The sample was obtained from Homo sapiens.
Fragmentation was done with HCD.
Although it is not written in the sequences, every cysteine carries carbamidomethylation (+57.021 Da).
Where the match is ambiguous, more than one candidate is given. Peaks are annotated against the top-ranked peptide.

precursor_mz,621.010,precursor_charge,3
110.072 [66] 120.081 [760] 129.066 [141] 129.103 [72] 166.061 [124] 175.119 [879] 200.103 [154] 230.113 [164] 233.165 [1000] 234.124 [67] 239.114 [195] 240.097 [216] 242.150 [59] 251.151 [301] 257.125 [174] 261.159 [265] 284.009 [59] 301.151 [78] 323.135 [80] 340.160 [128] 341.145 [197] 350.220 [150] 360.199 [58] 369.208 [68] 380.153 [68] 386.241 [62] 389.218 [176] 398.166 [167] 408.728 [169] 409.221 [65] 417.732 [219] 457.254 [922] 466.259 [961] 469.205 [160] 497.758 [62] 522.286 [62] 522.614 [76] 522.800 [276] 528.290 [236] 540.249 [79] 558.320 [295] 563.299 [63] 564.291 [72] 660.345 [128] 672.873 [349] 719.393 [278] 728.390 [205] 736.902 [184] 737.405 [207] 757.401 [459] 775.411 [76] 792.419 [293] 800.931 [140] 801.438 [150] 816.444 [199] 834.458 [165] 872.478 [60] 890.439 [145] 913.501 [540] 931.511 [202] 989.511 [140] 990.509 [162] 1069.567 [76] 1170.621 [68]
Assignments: y_1 = 175.119 | y_6 = 737.405 | y_6++ = 369.208 | y_7 = 834.458 | y_7++ = 417.732 | y_8 = 931.511 | y_8++ = 466.259 | y_9++ = 522.800 | y_10++ = 558.320 | y_13++ = 672.873 | y_14++ = 736.902 | y_15++ = 800.931 | b_2 = 261.159 | b_3 = 389.218 | y_6-H2O = 719.393 | y_6-H2O++ = 360.199 | y_7-H2O = 816.444 | y_7-H2O++ = 408.728 | y_7-NH3++ = 409.221 | y_8-H2O = 913.501 | y_8-H2O++ = 457.254 | y_14-NH3++ = 728.390 | y_15-NH3++ = 792.419 | a_2 = 233.165 | int GA = 129.066 | int GAA = 200.103 | int QT = 230.113 | int IQ = 242.150 | int QQ = 257.125 | int TGAA = 301.151 | int PPPRPD = 660.345 | imm(F) = 120.081 | y_15++ 13C = 801.438
Plausible peptides:
1) FIQQTGAALPPPPRPDR (confidence 99%)
Mods: none
Formula: C84H133N25O23
Share of listed intensity explained: 72%
Cleavages seen: 9 of 16
Source protein: Ras association domain-containing protein 7 (RASSF7, Q02833)
Position in protein: 295-311
Organism: Homo sapiens
Neutral mass: 1860.008 Da